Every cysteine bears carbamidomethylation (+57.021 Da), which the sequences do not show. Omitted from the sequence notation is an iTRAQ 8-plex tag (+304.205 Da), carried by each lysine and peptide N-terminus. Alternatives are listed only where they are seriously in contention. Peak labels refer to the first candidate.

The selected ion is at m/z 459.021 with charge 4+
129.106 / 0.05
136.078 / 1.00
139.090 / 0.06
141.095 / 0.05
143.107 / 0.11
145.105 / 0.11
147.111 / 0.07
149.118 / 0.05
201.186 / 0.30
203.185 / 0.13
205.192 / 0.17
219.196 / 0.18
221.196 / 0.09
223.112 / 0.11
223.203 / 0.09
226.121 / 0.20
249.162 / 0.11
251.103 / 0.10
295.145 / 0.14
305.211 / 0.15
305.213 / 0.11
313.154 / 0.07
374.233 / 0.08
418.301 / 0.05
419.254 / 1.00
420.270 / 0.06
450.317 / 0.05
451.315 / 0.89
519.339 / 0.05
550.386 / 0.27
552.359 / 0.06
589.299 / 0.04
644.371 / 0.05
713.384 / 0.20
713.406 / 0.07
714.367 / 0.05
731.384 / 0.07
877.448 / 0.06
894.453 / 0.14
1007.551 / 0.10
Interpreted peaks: 136.078 immonium Y | 419.254 b1 | 451.315 y1 | 550.386 y2 | 713.384 b4-H2O | 305.211 intact tag | 894.453 b5 | 251.103 internal SY | 1007.551 b6 | 877.448 b5-NH3 | 644.371 b3 | 714.367 b4-NH3 | 589.299 internal PQSYL
Peptide matches:
#1 NPQSYLYLVK	99%
Monoisotopic mass: 1832.0657 Da
Share of listed intensity explained: 60%
Bond coverage: 6 of 9
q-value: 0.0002
Species: Felis catus
Observed mass: 1832.055 Da

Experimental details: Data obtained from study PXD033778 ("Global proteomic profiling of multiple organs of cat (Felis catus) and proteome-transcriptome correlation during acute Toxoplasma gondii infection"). Material from Felis catus was analysed. The sample: time: 7 days post-infection. Protease used: trypsin. The experiment used TripleTOF 5600 as its mass spectrometer.